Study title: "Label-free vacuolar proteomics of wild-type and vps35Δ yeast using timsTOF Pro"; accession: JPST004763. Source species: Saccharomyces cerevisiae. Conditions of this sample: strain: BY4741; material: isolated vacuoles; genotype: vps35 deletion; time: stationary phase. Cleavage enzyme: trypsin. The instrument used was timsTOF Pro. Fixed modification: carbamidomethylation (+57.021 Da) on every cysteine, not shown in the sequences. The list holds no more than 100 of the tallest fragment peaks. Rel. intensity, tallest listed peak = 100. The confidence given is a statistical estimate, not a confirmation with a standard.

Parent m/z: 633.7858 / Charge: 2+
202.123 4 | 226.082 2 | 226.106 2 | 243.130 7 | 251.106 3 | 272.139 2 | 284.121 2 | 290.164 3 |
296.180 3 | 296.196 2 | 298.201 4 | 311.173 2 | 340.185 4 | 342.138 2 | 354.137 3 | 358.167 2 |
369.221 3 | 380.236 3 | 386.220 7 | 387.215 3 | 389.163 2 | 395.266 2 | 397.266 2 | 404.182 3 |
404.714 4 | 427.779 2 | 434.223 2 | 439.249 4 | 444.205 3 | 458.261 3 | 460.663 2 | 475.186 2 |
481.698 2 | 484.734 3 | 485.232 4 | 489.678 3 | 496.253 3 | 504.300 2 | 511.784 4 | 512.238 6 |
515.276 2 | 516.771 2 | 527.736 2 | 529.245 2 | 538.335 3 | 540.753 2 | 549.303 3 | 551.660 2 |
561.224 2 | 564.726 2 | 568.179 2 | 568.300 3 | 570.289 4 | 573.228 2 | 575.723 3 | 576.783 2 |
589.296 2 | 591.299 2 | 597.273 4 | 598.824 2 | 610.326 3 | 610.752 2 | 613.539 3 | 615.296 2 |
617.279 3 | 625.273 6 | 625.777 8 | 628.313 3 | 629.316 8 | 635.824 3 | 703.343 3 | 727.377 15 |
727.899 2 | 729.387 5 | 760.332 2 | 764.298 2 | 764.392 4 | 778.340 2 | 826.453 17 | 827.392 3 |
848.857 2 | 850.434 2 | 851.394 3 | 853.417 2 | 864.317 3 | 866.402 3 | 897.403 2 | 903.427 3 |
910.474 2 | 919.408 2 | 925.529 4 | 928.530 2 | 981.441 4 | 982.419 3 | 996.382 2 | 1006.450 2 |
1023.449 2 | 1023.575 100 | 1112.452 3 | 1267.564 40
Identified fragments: 458.261 y4, 589.296 y5 +M, 703.343 y6 +N, 866.402 y7 +Y, 981.441 y8 +D, 540.753 y9^2 +V, 625.273 prec-17^2, 625.777 prec-17^2 M+1
Best hit: GEVDYNMPVDK (confidence 90%)
Chemical formula: C54H83N13O20S | Calculated mass: 1265.5598 Da | Cleavages seen: 6 of 10 | Organism: Saccharomyces cerevisiae | Measured neutral mass: 1265.557 Da | Order taken from the database: G1-E2, P8-K11